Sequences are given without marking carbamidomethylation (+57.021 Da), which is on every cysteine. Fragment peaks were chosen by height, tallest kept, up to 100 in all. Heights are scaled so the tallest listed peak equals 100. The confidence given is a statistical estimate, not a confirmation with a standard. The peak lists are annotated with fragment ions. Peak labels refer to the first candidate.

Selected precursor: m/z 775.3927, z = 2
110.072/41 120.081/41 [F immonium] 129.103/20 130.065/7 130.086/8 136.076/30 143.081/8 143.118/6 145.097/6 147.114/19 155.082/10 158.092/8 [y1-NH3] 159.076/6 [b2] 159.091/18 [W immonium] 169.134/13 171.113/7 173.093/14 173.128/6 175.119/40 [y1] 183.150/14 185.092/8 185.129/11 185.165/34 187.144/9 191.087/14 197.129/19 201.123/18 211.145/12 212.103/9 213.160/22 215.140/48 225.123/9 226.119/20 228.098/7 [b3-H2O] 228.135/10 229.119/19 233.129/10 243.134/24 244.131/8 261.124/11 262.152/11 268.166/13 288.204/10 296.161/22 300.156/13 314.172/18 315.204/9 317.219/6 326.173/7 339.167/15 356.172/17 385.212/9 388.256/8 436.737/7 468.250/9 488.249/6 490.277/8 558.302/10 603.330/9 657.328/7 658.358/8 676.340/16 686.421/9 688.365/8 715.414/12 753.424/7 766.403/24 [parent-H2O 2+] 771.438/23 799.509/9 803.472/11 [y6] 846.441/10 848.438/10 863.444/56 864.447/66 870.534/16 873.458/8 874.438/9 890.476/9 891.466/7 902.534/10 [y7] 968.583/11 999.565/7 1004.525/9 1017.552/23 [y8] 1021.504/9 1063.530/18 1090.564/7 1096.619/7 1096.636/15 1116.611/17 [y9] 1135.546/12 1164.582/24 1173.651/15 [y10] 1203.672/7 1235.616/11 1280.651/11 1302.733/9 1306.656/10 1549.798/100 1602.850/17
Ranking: {"ASSMGVDVFPVWVR": "high, 90%"}
Chemical formula: C71H108N18O19S
Monoisotopic mass: 1548.7759 Da
Bond coverage: 7 of 13
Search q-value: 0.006
From protein: ATPase (SRIMR7_41720, A0ABY3ZEY5)
Neutral mass: 1548.771 Da
Residues the ladder does not order: A1-S2, S3-M4, F9-V13

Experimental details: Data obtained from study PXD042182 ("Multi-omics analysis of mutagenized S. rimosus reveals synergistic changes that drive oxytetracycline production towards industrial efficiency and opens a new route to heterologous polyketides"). Sample species: Streptomyces rimosus subsp. rimosus. Cleaved with trypsin. The instrument was Q Exactive HF. Fragment peaks have been charge-reduced to 1+ wherever their charge could be determined.